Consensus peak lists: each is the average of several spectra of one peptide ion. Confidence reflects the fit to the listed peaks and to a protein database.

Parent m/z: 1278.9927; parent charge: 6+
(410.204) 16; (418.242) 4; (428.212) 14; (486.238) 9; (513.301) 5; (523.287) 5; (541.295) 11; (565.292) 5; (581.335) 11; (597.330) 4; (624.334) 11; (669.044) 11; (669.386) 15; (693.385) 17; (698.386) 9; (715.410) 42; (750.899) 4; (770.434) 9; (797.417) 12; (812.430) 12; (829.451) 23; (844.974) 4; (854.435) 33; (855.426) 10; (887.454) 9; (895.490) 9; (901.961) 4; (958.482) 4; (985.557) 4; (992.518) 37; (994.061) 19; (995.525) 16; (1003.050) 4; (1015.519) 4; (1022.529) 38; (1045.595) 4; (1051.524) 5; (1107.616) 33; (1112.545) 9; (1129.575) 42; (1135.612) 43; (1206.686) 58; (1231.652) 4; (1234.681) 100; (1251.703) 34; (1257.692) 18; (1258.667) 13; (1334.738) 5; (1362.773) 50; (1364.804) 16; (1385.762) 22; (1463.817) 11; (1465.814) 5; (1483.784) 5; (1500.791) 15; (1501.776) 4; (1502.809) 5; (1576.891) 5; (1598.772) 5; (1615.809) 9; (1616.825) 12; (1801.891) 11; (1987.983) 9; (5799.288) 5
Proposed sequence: Q(-17.03)VTLRESGPALVKPTQTLTLTC(+57.02)TFSGFSLSTAGMSVGWIRQPPGKALEWLADIWWDDKKHYNPSLKDR
Confidence in the match: 0.90
Modified residues: cyclisation to pyroglutamate on Q1 and carbamidomethylation on C22 | Chemical formula: C348H536N92O100S2 | Calculated monoisotopic mass: 7667.9126 Da | Bond coverage: 19 of 67
Labelled peaks:
| m/z | ion |
|---|---|
| 418.242 | y3 |
| 428.212 | internal-PTQT |
| 486.238 | internal-WLAD |
| 513.301 | internal-GWIR |
| 541.295 | internal-PTQTL |
| 565.292 | y9++ |
| 581.335 | b5 |
| 597.330 | b17+++ |
| 693.385 | y11++ |
| 698.386 | y6-NH3 |
| 715.410 | y6 |
| 750.899 | y12++ |
| 797.417 | b7 |
| 812.430 | y7-NH3 |
| 829.451 | y7 |
| 844.974 | b16++ |
| 854.435 | b8 |
| 855.426 | b8 M+1 |
| 895.490 | b17++ |
| 992.518 | y8 |
| 1022.529 | b10 |
| 1107.616 | a11 |
| 1112.545 | y9-NH3 |
| 1129.575 | y9 |
| 1135.612 | b11 |
| 1206.686 | a12 |
| 1231.652 | b23-NH3++ |
| 1234.681 | b12 |
| 1362.773 | b13 |
| 1385.762 | y11 |
| 1483.784 | y12-NH3 |
| 1500.791 | y12 |
| 1501.776 | y12 M+1 |
| 1598.772 | y13-NH3 |
| 1615.809 | y13 |
| 1616.825 | y13 M+1 |
| 1801.891 | y14 |
| 1987.983 | y15 |

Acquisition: Peptides were fragmented with HCD.